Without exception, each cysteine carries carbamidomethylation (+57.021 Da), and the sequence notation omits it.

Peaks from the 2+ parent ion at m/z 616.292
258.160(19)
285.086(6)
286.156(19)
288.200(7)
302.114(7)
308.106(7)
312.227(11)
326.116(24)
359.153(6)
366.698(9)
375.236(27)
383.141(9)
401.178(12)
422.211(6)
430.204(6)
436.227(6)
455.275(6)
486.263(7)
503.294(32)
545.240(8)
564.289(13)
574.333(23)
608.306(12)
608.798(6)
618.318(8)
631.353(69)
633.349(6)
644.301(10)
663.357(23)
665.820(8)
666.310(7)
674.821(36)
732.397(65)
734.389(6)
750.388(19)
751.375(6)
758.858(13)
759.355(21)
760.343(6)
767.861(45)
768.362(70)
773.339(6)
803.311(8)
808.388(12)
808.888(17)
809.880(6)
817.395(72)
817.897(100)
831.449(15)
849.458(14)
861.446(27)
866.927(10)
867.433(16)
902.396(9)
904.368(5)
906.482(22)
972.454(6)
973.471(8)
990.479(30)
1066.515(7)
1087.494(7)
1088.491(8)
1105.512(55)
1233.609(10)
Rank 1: IQGHQVSVGCF
Est. probability: 85%
Modifications: only the fixed ones
Calculated mass: 1230.5815 Da
Measured neutral mass: 1230.569 Da
Cleavage: one end was not made by the enzyme
Order not fixed by the main ion series: I1-H4
Interpreted peaks:
  326.12 y2
  383.14 y3
  436.23 b4
  564.29 b5
  663.36 b6
  750.39 b7
  849.46 b8
  906.48 b9
  1066.52 b10
  308.11 y2-H2O
  972.45 y9-H2O
  366.70 b7-H2O(2+)
  831.45 b8-H2O

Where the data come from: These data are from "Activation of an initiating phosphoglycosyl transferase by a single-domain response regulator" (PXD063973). Taxonomy: Myxococcus xanthus DK 1622. Sample conditions: strain: DK1622 background; material: cells. Protease used: trypsin. The spectra come from Orbitrap Exploris 480, and fragmentation was by HCD.